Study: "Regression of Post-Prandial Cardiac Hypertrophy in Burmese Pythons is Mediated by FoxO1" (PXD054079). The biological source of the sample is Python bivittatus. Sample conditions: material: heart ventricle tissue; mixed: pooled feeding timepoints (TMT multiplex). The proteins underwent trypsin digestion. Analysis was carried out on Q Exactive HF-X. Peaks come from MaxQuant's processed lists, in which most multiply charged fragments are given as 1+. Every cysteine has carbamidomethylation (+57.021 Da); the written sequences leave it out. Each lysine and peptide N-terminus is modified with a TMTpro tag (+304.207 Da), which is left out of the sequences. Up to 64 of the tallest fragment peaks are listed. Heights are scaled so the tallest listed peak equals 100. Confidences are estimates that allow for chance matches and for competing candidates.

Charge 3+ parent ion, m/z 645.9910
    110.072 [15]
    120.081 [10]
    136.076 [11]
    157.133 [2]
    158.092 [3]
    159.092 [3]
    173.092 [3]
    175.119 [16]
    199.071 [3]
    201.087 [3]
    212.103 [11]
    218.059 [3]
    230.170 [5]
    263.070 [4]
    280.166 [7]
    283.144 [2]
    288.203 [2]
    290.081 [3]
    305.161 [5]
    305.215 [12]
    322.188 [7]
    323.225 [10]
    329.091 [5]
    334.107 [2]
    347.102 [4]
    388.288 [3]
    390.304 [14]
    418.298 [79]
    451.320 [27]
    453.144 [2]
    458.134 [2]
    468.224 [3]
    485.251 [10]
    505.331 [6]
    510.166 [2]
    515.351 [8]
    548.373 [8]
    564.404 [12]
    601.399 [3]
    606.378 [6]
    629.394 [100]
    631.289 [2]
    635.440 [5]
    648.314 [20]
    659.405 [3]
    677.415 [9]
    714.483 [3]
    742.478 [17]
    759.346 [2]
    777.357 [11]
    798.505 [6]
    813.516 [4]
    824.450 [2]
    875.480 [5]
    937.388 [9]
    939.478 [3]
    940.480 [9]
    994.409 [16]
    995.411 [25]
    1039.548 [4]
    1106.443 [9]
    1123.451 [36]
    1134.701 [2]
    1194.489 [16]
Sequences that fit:
* IPNLAEGCEYYFR - near certain, 99%
Mods: only the fixed ones
Elemental formula: C82[13C]7H131N19[15N]2O25S
Error: -0.5 ppm
Explained intensity: 69%
Bond coverage: 12 of 12
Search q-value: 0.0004
Order not shown by the fragments: none
Peak identities:
| m/z | ion |
|---|---|
| 175.119 | y1 |
| 322.188 | y2 |
| 485.251 | y3 |
| 648.314 | y4 |
| 777.357 | y5 |
| 937.388 | y6 |
| 994.409 | y7 |
| 1123.451 | y8 |
| 1194.489 | y9 |
| 418.298 | b1 |
| 515.351 | b2 |
| 629.394 | b3 |
| 742.478 | b4 |
| 813.516 | b5 |
| 158.092 | y1-NH3 |
| 305.161 | y2-NH3 |
| 468.224 | y3-NH3 |
| 631.289 | y4-NH3 |
| 759.346 | y5-H2O |
| 390.304 | a1 |
| 601.399 | a3 |
| 714.483 | a4 |
| 173.092 | internal AE-CO |
| 201.087 | internal AE |
| 212.103 | internal PN |
| 218.059 | internal GC |
| 290.081 | internal CE |
| 329.091 | internal EGC-H2O |
| 347.102 | internal EGC |
| 453.144 | internal CEY |
| 510.166 | internal GCEY |
| 120.081 | Imm-F |
| 136.076 | Imm-Y |
| 305.215 | whole tag |